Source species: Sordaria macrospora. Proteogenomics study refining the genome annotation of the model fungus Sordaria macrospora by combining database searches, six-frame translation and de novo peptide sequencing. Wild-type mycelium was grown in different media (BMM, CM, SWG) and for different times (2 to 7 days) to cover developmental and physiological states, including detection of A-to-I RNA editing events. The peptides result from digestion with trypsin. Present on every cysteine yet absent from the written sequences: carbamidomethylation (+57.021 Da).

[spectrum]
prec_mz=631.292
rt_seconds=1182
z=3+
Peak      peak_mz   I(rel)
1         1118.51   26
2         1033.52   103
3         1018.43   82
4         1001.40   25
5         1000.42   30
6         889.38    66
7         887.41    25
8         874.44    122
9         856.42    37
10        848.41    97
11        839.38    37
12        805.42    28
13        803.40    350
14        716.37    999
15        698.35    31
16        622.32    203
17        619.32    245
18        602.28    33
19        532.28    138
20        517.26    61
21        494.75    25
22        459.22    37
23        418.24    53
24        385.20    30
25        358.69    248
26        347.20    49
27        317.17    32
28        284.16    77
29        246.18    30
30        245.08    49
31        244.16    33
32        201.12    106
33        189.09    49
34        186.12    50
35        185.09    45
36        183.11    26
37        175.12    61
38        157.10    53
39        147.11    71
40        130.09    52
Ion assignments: 175.12 = y(1) +R | 347.20 = y(3) +AT | 418.24 = y(4) +A | 532.28 = y(5) +N | 619.32 = y(6) +S | 716.37 = y(7) +P | 358.69 = y(7)^2+ | 803.40 = y(8) +S | 874.44 = y(9) +A | 1118.51 = y(11) +DE | 189.09 = b(2) +TS | 889.38 = b(8) | 1018.43 = b(9) +E | 602.28 = y(6)-NH3 | 698.35 = y(7)-H2O | 856.42 = y(9)-H2O | 284.16 = b(3)-H2O | 385.20 = b(4)-H2O | 1000.42 = b(9)-H2O | 1001.40 = b(9)-NH3 | 157.10 = internal-SP-CO | 183.11 = internal-SL-H2O | 185.09 = internal-SP | 201.12 = internal-SL | 245.08 = internal-ED
Peptide candidates: {"TSLTQNEDEASPSNAATR": 0.99}
Mods: none; Calculated monoisotopic mass: 1890.8555 Da; Bonds covered: 11 of 17; Source protein: E3 ubiquitin-protein ligase (SMACR_02955, A0A8S8ZUU7); Species: Sordaria macrospora; Precursor neutral mass: 1890.854 Da; Order not fixed by the main ion series: T1-S2, L3-E7, A16-T17